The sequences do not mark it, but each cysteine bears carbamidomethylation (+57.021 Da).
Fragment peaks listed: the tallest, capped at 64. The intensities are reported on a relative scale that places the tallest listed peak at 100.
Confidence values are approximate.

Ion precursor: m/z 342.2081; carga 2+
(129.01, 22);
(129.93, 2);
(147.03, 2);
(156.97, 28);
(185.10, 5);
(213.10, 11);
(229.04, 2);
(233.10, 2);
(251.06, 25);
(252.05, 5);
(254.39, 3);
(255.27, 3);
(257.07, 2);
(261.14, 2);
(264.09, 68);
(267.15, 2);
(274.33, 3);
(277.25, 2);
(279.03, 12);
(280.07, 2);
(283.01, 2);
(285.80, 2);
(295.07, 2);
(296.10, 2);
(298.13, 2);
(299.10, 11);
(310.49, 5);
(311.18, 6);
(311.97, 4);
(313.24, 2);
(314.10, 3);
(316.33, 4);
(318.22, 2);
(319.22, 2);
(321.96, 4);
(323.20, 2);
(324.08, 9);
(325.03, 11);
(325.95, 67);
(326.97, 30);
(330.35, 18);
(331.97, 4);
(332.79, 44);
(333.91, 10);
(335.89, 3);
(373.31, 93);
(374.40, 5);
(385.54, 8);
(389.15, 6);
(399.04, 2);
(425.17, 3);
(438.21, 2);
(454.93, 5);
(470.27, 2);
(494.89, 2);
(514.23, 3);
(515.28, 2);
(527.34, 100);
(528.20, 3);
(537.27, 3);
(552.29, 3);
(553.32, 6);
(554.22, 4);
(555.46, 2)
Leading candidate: GVPSPVK
How sure: 85%
Runners-up: none close
Modifications: none | Chemical formula: C31H54N8O9 | Calculated mass: 682.4014 Da | Precursor error: +0.4 ppm | Organism: Thermaerobacillus caldiproteolyticus | Observed mass: 682.402 Da | Order not shown by the fragments: G1-V2, P3-P5
Peak annotations:
  147.03 y1
  527.34 y5
  264.09 y5++
  156.97 b2
  438.21 b5
  537.27 b6
  129.01 a2 or y1-H2O
  332.79 precursor-H2O++
  528.20 y5 M+1

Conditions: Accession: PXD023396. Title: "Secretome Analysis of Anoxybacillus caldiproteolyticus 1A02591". Species: Thermaerobacillus caldiproteolyticus. Digestion protease: trypsin. Mass spectrometer: LTQ Orbitrap Elite. Fragmentation method: CID. Fragment tolerance: 0.5 m/z.